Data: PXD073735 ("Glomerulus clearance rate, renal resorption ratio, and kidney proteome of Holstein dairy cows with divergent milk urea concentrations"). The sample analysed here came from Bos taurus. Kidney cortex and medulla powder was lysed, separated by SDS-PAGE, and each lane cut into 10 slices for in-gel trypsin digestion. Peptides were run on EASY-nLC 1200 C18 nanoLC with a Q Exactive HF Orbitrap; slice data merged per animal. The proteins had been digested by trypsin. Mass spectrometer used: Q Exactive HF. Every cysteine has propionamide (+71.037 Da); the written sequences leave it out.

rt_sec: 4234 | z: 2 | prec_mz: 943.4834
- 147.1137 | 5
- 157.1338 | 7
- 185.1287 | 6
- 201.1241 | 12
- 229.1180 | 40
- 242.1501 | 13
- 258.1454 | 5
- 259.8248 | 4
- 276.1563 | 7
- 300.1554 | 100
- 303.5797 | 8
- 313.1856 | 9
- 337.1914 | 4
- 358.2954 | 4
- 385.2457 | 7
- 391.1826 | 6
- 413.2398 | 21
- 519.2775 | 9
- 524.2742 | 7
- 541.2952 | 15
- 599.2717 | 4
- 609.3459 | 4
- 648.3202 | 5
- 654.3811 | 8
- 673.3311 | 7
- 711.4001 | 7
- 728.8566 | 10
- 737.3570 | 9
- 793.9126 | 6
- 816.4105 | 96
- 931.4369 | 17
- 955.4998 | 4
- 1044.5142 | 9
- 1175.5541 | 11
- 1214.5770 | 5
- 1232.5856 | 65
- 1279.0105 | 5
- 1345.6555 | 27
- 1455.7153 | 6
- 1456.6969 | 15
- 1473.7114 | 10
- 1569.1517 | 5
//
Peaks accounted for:
y1 +K: 147.1137
y2 +E: 276.1563
y3 +D: 391.1826
y4 +K: 519.2775
y5 +E: 648.3202
y7 +PA: 816.4105
y8 +D: 931.4369
y9 +L: 1044.5142
y10 +M: 1175.5541
y11 +G: 1232.5856
y12 +L: 1345.6555
y12(2+): 673.3311
y13 +Q: 1473.7114
y13(2+): 737.3570
y14(2+) +I: 793.9126
b2 +DL: 229.1180
b3 +A: 300.1554
b4 +I: 413.2398
b5 +Q: 541.2952
b6 +L: 654.3811
b7 +G: 711.4001
y2-18: 258.1454
y11-18: 1214.5770
y13-18: 1455.7153
y13-17: 1456.6969
y13-17(2+): 728.8566
b5-17: 524.2742
a2: 201.1241
a4: 385.2457
internal LA-28: 157.1338
internal LA: 185.1287
internal IQ: 242.1501
internal AIQ: 313.1856
Peptide: DLAIQLGMLDPAEKDEK
Match confidence: 99%
Modifications: none; Chemical formula: C81H136N20O29S; Calculated monoisotopic mass: 1884.9503 Da; Precursor mass error: +1.0 ppm; Matched intensity: 93%; Bonds covered: 14 of 16; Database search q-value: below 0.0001; Precursor neutral mass: 1884.952 Da; Residues whose order the peaks leave open: D1-L2, P11-A12